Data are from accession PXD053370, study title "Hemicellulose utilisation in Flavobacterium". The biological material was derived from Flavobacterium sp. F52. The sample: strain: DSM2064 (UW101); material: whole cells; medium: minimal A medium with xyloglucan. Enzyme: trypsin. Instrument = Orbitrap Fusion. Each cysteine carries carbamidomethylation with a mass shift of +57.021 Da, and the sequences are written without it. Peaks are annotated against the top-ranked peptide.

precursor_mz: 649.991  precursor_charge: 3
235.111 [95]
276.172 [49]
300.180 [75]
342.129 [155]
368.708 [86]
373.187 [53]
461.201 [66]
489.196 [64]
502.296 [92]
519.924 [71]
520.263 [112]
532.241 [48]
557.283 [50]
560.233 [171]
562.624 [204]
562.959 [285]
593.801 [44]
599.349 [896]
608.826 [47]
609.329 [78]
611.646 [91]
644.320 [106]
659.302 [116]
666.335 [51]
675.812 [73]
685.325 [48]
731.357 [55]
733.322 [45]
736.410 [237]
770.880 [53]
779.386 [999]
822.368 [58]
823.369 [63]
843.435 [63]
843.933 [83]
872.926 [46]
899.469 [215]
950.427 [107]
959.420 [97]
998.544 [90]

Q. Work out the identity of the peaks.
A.
mz,ion
502.296,y6+
599.349,y7+ +P
300.180,y7++
736.410,y8+ +H
368.708,y8++
899.469,y9+ +Y
998.544,y10+ +V
608.826,y12++ +FA
666.335,y13++ +D
779.386,y15++ +PE
519.924,y15+++
843.435,y16++ +K
562.624,y16+++
611.646,y17+++ +F
950.427,b8+
872.926,b16++
770.880,y15-NH3++
373.187,b3-H2O+
235.111,a2+
644.320,precursor-NH3+++
276.172,int(FK)
342.129,int(PED)
489.196,int(PEDF)
560.233,int(PEDFA)
659.302,int(PEDFAV)
520.263,y15+++ 13C
562.959,y16+++ 13C
843.933,y16++ 13C

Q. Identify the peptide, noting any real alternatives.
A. DFKPEDFAVYHPGGALGK
Posterior probability: 0.99